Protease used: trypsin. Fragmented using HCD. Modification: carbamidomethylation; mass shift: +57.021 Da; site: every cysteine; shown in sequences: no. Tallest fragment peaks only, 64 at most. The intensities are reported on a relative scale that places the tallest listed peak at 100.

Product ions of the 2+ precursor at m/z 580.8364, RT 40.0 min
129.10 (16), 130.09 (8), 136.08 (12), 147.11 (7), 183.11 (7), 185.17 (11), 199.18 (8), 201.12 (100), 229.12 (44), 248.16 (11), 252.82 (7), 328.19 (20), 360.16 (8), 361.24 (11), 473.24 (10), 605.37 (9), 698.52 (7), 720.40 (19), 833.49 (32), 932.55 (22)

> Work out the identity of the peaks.
147.11 = y1 +K | 248.16 = y2 +T | 361.24 = y3 +I | 605.37 = y5 +LM | 720.40 = y6 +D | 833.49 = y7 +L | 932.55 = y8 +V | 229.12 = b2 +DI | 328.19 = b3 +V | 129.10 = y1-H2O | 130.09 = y1-NH3 | 201.12 = a2 | 360.16 = int. DLM

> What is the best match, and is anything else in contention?
1. DIVLDLMITK (99%)

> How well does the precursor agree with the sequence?
Expected m/z 580.8334; deviation +5.2 ppm.

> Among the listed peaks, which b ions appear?
b2 and b3.

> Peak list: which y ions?
y1, y2, y3, y5, y6, y7 and y8.

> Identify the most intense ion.
m/z 201.12, ion a2, the first 2 residues (DI), charge 1+, minus CO.